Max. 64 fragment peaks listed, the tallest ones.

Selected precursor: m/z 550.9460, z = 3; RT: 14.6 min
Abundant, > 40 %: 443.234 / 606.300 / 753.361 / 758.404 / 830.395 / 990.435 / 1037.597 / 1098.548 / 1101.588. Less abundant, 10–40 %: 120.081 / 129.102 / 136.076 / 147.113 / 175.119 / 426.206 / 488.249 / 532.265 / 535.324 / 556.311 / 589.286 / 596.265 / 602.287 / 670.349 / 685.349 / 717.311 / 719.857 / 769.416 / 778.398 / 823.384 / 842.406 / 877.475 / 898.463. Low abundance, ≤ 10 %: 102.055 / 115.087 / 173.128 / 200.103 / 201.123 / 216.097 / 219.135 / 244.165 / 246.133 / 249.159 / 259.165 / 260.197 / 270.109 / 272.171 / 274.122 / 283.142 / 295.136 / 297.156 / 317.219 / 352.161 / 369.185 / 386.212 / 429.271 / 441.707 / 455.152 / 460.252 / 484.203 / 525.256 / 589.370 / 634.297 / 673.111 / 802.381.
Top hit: AAAPKSSGVEFYGPNR
Conf.: 0.90
Modifications: none | Molecular formula: C73H111N21O23 | Share of listed intensity explained: 30% | Bond coverage: 7 of 15 | Residues whose order the peaks leave open: A1-G8, P14-N15
Marked peaks:
mz,ion
102.055,imm E
115.087,a2
120.081,imm F
136.076,imm Y
175.119,y1
295.136,y5-NH3^2+
369.185,y3-NH3
386.212,y3
426.206,y4-NH3
441.707,y7^2+
443.234,y4
606.300,y5
670.349,b8
753.361,y6
769.416,b9
898.463,b10

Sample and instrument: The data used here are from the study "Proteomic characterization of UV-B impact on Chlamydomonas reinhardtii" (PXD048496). The sample comes from Chlamydomonas reinhardtii. The sample: material: cells, membrane-enriched pellet; treatment: UV-B; time: 16 h; medium: High Salt Medium. Proteolysis was carried out with trypsin. Spectra were acquired on Q Exactive HF.